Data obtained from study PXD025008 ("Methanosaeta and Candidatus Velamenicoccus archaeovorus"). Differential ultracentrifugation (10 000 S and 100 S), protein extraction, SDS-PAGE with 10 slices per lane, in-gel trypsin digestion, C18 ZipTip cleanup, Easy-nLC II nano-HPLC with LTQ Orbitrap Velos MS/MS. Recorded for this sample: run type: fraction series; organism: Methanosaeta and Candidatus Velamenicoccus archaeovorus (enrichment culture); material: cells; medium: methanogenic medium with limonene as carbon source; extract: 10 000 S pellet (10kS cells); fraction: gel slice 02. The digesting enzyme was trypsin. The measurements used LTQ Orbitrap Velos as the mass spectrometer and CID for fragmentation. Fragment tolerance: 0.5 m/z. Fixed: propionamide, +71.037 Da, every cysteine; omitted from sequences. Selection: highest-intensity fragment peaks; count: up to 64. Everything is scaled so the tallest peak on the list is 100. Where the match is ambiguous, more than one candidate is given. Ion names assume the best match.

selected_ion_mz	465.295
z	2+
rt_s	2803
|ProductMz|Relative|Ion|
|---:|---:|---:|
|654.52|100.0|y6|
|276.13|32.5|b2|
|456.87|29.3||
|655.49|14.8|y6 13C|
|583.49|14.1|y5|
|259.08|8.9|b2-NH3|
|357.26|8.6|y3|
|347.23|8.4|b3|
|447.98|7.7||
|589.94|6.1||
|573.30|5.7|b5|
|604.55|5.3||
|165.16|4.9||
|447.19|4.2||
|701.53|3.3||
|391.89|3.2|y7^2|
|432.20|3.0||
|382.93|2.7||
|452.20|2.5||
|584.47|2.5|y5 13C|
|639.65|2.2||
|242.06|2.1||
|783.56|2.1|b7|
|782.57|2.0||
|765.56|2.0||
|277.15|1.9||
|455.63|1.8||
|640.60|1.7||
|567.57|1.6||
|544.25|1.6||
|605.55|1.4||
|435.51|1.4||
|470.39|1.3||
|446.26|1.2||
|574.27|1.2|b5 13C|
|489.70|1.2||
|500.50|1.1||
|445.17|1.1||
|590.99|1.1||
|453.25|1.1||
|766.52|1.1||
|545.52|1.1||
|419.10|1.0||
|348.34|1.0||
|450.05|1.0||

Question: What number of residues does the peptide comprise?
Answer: Length: 8 residues.

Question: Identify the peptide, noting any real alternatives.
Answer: FQAILPIK
Reliability: secure
Close rivals: none close

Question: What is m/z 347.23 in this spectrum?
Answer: Ion: b3. m/z: 347.23. Corresponds to the first 3 residues (FQA), charge 1+.

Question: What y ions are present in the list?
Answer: y3, y5, y6 and y7.